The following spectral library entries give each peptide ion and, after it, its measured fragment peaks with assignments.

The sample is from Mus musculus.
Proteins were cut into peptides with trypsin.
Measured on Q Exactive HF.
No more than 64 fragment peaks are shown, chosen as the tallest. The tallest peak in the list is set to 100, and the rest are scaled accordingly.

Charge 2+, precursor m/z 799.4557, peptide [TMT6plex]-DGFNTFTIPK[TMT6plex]
120.081=16 Imm-F / 136.076=3 / 156.123=2 / 173.150=9 / 175.119=2 / 176.160=5 / 186.153=10 / 188.160=6 / 198.087=2 internal NT-H2O / 216.098=4 internal NT /
221.129=2 internal TF-CO / 226.119=2 / 229.167=2 / 230.170=86 intact tag / 231.113=2 internal TF-H2O / 247.197=3 / 248.181=12 / 249.123=2 internal TF / 273.213=9 / 301.186=2 /
315.203=3 / 315.259=5 / 316.200=3 / 318.213=8 / 319.209=4 / 332.160=3 / 343.254=8 / 345.197=26 b1 / 363.166=2 internal FNT / 374.224=5 a2 /
376.276=24 y1 / 386.260=2 / 402.219=19 b2 / 446.204=2 / 455.318=2 y2-H2O / 471.313=4 / 473.329=100 y2 / 521.292=19 a3 / 528.335=9 / 549.287=16 b3 /
566.313=2 / 586.413=5 y3 / 613.424=4 / 618.308=2 / 635.336=7 a4 / 641.419=5 / 663.330=24 b4 / 687.461=3 y4 / 720.352=6 / 736.383=11 a5 /
746.367=6 b5-H2O / 764.378=20 b5 / 867.423=3 / 883.451=11 a6 / 893.436=5 b6-H2O / 911.446=16 b6 / 968.464=8 / 984.500=5 a7 / 994.484=16 b7-H2O / 1012.494=15 b7 /
1081.552=2 / 1097.582=3 a8 / 1107.568=3 b8-H2O / 1125.577=3 b8
Confidence in the match: 0.99

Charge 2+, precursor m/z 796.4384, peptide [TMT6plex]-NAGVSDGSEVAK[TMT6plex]
136.062=2 / 138.055=10 / 158.092=2 / 168.066=2 / 173.150=13 / 175.119=6 / 176.160=7 / 186.153=12 / 188.160=4 / 204.087=2 /
221.160=2 / 229.167=4 / 230.170=100 intact tag / 247.197=5 / 248.181=6 / 299.191=2 / 313.243=2 / 316.218=13 a1 / 331.255=4 / 344.213=52 b1 /
345.197=4 / 376.276=40 y1 / 387.255=18 a2 / 415.250=26 b2 / 440.141=2 / 447.313=30 y2 / 455.246=2 b3-NH3 / 458.152=2 / 472.272=42 b3 / 526.320=2 /
543.345=24 a4 / 544.331=4 / 546.382=19 y3 / 571.340=20 b4 / 630.378=2 a5 / 643.398=2 / 658.371=7 b5 / 664.362=2 / 675.424=6 y4 / 710.252=2 /
756.373=5 b6-NH3 / 762.457=2 y5 / 773.399=37 b6 / 773.438=2 / 819.478=31 y6 / 829.895=2 / 830.422=4 b7 / 889.458=2 a8 / 899.443=2 b8-H2O / 917.454=6 b8 /
934.503=6 y7 / 1018.501=8 a9 / 1021.536=15 y8 / 1028.487=4 b9-H2O / 1046.495=16 b9 / 1117.569=5 a10 / 1145.566=5 b10 / 1177.628=6 y10 / 1216.603=2 b11 / 1248.662=5 y11 /
1419.735=2 / 1433.742=6 / 1434.738=7 / 1436.754=11
Confidence in the match: 0.99

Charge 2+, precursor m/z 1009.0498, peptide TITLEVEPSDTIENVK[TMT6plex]
138.055=8 / 169.097=3 / 169.134=8 / 175.119=3 / 175.156=3 / 183.113=7 / 187.144=100 a2 / 188.160=3 / 197.129=17 b2-H2O / 201.123=7 internal EV-CO /
213.087=9 / 215.139=95 b2 / 229.118=8 internal EV / 229.167=4 / 230.170=44 intact tag / 231.098=7 / 243.134=21 internal LE / 248.181=9 / 271.165=3 / 280.165=8 /
298.176=54 b3-H2O / 300.119=11 internal PSD / 310.212=10 / 312.156=12 internal DTI-H2O / 316.187=38 b3 / 326.171=12 internal VEP / 330.165=3 internal DTI / 342.202=3 internal LEV / 344.181=29 internal TLE / 376.276=49 y1 /
383.156=10 / 383.265=6 / 397.244=3 / 401.166=9 internal PSDT / 409.207=9 / 411.260=15 b4-H2O / 425.239=3 / 427.219=16 / 429.271=3 b4 / 443.250=3 internal TLEV /
445.228=7 / 475.344=26 y2 / 486.255=3 / 494.189=3 / 508.276=3 / 512.198=6 / 514.250=3 internal PSDTI / 526.287=4 / 540.303=9 b5-H2O / 558.312=4 b5 /
589.387=33 y3 / 607.271=3 / 625.284=6 / 643.293=3 internal PSDTIE / 710.012=5 / 718.430=30 y4 / 831.513=4 y5 / 856.405=3 / 932.560=12 y6 / 1047.588=3 y7 /
1134.619=4 y8 / 1213.662=7 y9-H2O / 1231.674=38 y9 / 1342.703=8 y10-H2O
Confidence in the match: 0.99

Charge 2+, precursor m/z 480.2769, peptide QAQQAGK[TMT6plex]
125.108=3 / 141.102=19 / 146.092=6 / 154.098=33 / 155.082=33 / 159.092=5 / 159.113=7 / 165.066=5 / 170.060=4 / 170.081=9 /
171.113=5 / 172.108=16 a2 / 173.092=4 / 173.150=7 / 175.119=6 / 175.156=4 / 176.160=5 / 182.093=44 b2-H2O / 183.077=25 b2-NH3 / 184.145=3 /
185.129=18 / 188.092=34 / 188.160=3 / 195.077=4 / 200.103=20 b2 / 211.119=4 / 212.103=4 / 212.139=4 / 213.124=9 / 213.171=8 /
217.152=3 / 221.129=3 / 223.071=3 / 228.171=3 / 230.170=40 intact tag / 231.134=5 / 239.114=7 / 240.098=24 / 256.166=5 / 257.125=5 internal QQ /
266.114=6 / 273.212=4 / 283.140=5 / 293.124=3 / 294.108=8 / 299.208=3 / 307.695=5 / 310.151=14 b3-H2O / 311.135=36 b3-NH3 / 316.255=5 /
327.178=3 / 328.162=15 b3 / 371.724=4 / 376.276=23 y1 / 410.881=3 / 432.294=3 / 433.297=100 y2 / 438.210=5 b4-H2O / 504.335=74 y3 / 614.383=4 y4-H2O /
615.366=19 y4-NH3 / 632.393=18 y4 / 743.423=8 y5-NH3 / 760.453=3 y5
Confidence in the match: 0.99

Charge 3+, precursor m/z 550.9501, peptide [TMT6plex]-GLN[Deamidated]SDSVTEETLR
120.081=15 / 136.076=20 / 140.071=7 / 157.061=6 / 158.092=16 y1-NH3 / 159.092=16 / 159.113=6 / 169.134=5 / 173.129=5 / 173.150=9 /
175.119=47 y1 / 183.113=5 / 185.056=7 / 185.092=6 / 186.153=10 / 187.144=13 internal TL-CO / 188.159=6 / 203.103=18 internal TE-CO / 213.087=10 internal TE-H2O / 215.139=7 internal TL /
230.170=100 intact tag / 231.098=19 internal TE / 241.082=5 internal EE-H2O / 246.156=5 / 248.181=78 / 259.093=5 internal EE / 271.176=9 y2-NH3 / 287.192=25 b1 / 288.203=7 y2 / 301.207=7 /
342.129=5 internal TEE-H2O / 360.140=6 internal TEE / 372.281=16 a2 / 376.276=48 / 389.250=20 y3 / 400.276=36 b2 / 417.302=7 / 418.286=5 / 429.266=9 / 431.792=5 /
473.330=10 / 477.323=9 / 500.283=7 y4-H2O / 501.287=8 / 515.303=82 b3 / 518.294=29 y4 / 544.839=17 / 575.314=15 / 584.324=6 b4-H2O / 602.335=16 b4 /
610.377=5 / 629.325=6 y5-H2O / 630.329=9 / 645.376=4 / 647.336=19 y5 / 704.358=5 / 717.362=41 b5 / 739.382=6 / 748.383=39 y6 / 776.398=9 a6 /
786.383=27 b6-H2O / 804.394=14 b6 / 831.401=6 / 934.555=4
Confidence in the match: 0.99